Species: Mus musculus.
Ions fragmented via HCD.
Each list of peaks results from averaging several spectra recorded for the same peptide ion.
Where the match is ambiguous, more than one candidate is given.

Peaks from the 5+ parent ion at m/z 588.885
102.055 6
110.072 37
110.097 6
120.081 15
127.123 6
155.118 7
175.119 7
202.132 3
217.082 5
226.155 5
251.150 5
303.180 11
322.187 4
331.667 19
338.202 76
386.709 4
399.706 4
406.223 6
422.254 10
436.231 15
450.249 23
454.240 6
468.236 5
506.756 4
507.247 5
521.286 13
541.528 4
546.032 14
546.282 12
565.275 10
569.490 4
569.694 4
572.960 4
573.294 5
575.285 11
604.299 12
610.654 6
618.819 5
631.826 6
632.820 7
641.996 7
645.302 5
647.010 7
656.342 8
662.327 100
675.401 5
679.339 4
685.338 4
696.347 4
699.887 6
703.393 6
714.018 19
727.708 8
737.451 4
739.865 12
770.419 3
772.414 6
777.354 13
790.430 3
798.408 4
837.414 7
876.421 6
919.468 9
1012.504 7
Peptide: [iTRAQ4plex]-GTFAS[Phospho]LSELHC[Carbamidomethyl]DK[iTRAQ4plex]LHVDPENFR
Chance of being right: 70%
Runners-up: [iTRAQ4plex]-GTFASLS[Phospho]ELHC[Carbamidomethyl]DK[iTRAQ4plex]LHVDPENFR (30%)
Fragment matches (best match): y1 at 175.119, y2 at 322.187, y3 at 436.231, y4 at 565.275, y5 at 662.327, y5^2 at 331.667, y6 at 777.354, y7 at 876.421, y8^2 at 507.247, y10^2 at 699.887, y12^2 at 837.414, y13^3 at 604.299, y14^3 at 641.996, y16^3 at 714.018, b1 at 202.132, b2 at 303.180, b3 at 450.249, b4 at 521.286, y5-NH3 at 645.302, b6-H3PO4 at 703.393, b7-H3PO4 at 790.430, b8-H3PO4 at 919.468, a3 at 422.254, int SE at 217.082, int LH at 251.150, imm E at 102.055, imm H at 110.072, imm F at 120.081